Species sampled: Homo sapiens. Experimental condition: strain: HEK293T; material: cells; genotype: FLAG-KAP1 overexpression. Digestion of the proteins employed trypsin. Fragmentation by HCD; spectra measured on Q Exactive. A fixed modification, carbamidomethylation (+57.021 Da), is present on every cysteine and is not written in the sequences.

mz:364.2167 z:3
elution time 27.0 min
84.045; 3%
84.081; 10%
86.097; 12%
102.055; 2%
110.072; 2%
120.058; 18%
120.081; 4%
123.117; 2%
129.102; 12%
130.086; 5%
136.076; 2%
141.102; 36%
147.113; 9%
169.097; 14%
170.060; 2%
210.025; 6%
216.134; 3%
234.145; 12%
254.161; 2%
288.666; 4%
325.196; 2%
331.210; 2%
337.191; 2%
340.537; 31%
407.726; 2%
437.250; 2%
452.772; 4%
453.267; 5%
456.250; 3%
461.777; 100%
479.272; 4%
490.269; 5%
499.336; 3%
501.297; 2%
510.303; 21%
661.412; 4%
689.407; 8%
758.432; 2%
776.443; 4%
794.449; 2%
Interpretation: APPRAPGPLSK (almost certain)
Formula: C49H83N15O13
Bonds covered: 4 of 10
Measured neutral mass: 1089.628 Da
Order not shown by the fragments: P3-L9
Marked peaks: y9++ 461.777, a2 141.102, y10+++ 340.537, y10++ 510.303, b2 169.097, imm(L/I) 86.097, y1-H2O 129.102, y2 234.145, imm(K-NH3) 84.081, y1 147.113, y1-NH3 130.086, y9-NH3++ 453.267, int. PRAPG 479.272, y9-H2O++ 452.772, y2-H2O 216.134, int. PR 254.161, int. PRA 325.196